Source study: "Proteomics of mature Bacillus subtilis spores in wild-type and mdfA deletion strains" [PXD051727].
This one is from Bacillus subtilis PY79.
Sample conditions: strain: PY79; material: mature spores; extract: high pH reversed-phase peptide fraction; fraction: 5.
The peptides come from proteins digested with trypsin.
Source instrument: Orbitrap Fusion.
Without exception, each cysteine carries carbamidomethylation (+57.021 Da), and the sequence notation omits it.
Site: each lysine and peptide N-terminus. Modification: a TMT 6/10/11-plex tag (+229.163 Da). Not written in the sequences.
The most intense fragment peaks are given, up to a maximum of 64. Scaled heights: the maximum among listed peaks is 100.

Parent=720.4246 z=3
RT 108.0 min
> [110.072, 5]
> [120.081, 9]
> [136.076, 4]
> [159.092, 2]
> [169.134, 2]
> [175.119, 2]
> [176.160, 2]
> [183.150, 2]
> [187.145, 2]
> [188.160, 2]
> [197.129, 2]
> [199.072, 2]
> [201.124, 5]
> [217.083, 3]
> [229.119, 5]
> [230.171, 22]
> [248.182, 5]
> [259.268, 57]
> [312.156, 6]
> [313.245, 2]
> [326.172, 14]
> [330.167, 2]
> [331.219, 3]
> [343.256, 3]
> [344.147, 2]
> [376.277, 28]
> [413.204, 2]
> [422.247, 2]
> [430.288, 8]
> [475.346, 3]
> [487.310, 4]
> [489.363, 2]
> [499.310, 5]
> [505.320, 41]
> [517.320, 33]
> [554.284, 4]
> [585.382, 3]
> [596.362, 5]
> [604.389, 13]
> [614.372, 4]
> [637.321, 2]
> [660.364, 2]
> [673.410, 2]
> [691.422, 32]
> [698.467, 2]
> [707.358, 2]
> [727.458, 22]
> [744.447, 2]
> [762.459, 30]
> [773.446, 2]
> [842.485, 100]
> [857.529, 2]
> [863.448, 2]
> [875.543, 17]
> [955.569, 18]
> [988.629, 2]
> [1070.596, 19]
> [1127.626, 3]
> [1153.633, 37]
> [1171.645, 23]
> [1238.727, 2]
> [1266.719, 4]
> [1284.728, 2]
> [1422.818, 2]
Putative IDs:
1. TVSPLDIDTIIASVEK (0.99)
Precursor mass error: +0.8 ppm; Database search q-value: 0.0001; Source protein: Pyruvate dehydrogenase E1 component subunit beta (pdhB, P21882); Location: 238-253; Measured neutral mass: 2158.252 Da; Order not shown by the fragments: none
Explained peaks: 199.072 (internal DT-H2O), 201.124 (internal LD-CO), 217.083 (internal DT), 229.119 (internal LD), 230.171 (cleaved tag), 312.156 (internal IDT-H2O), 326.172 (internal PLD), 330.167 (internal IDT), 331.219 (b1), 344.147 (internal DID), 376.277 (y1), 413.204 (internal SPLD), 430.288 (b2), 487.310 (y2-H2O), 499.310 (b3-H2O), 505.320 (y2), 517.320 (b3), 554.284 (internal PLDID), 596.362 (b4-H2O), 604.389 (y3), 614.372 (b4), 673.410 (y4-H2O), 691.422 (y4), 727.458 (b5), 744.447 (y5-H2O), 762.459 (y5), 773.446 (y12 2+), 842.485 (b6), 857.529 (y6-H2O), 875.543 (y6), 955.569 (b7), 988.629 (y7), 1070.596 (b8), 1153.633 (b9-H2O), 1171.645 (b9), 1266.719 (b10-H2O), 1284.728 (b10)